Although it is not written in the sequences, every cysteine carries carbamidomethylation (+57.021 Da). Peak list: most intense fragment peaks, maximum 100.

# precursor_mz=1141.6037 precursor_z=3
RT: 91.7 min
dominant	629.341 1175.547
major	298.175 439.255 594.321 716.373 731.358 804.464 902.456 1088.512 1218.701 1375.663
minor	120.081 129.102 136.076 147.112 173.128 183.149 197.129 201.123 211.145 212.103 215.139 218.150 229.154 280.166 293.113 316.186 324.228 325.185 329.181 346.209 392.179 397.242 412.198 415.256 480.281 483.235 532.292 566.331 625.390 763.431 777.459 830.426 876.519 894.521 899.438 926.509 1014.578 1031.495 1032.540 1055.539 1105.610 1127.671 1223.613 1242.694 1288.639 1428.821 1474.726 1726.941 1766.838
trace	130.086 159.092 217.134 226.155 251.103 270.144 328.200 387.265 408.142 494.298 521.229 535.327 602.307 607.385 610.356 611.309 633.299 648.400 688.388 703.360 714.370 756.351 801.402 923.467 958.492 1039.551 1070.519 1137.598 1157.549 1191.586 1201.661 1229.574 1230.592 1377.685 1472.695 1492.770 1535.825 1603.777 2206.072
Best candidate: ITTVPLPTAPNIPIIDYEVSISGEWSPWQAK
Probability: 0.99
Chemical formula: C160H244N36O47
Calculated monoisotopic mass: 3421.7810 Da
Precursor mass error: +2.4 ppm
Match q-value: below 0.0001
Species: Homo sapiens
Peak labels: 147.112 -> y1; 218.150 -> y2; 346.209 -> y3; 532.292 -> y4; 629.341 -> y5; 716.373 -> y6; 902.456 -> y7; 1031.495 -> y8; 1088.512 -> y9; 1175.547 -> y10; 1288.639 -> y11; 1375.663 -> y12; 1474.726 -> y13; 1603.777 -> y14; 1766.838 -> y15; 215.139 -> b2; 316.186 -> b3; 415.256 -> b4; 625.390 -> b6; 894.521 -> b9; 1218.701 -> b12; 129.102 -> y1-H2O; 130.086 -> y1-NH3; 201.123 -> y2-NH3; 328.200 -> y3-H2O; 329.181 -> y3-NH3; 1070.519 -> y9-H2O; 1157.549 -> y10-H2O; 197.129 -> b2-H2O; 298.175 -> b3-H2O; 397.242 -> b4-H2O; 494.298 -> b5-H2O; 607.385 -> b6-H2O; 876.519 -> b9-H2O; 183.149 -> internal-PL-CO; 211.145 -> internal-PL; 212.103 -> internal-PN; 270.144 -> internal-PTA; 293.113 -> internal-YE; 324.228 -> internal-IPI; 325.185 -> internal-PNI; 392.179 -> internal-IDY; 408.142 -> internal-DYE; 412.198 -> internal-PWQ; 439.255 -> internal-PIID; 480.281 -> internal-PLPTA; 483.235 -> internal-PWQA; 535.327 -> internal-PNIPI; 594.321 -> internal-PTAPNI; 731.358 -> internal-PIIDYE; 136.076 -> immonium Y; 159.092 -> immonium W

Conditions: Sample source (organism): Homo sapiens. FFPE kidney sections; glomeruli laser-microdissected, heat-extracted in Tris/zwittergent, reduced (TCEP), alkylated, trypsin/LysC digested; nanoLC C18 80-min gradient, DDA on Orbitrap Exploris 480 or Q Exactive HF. Experimental condition: material: laser-microdissected glomeruli (FFPE kidney biopsy). Digestion was done with trypsin.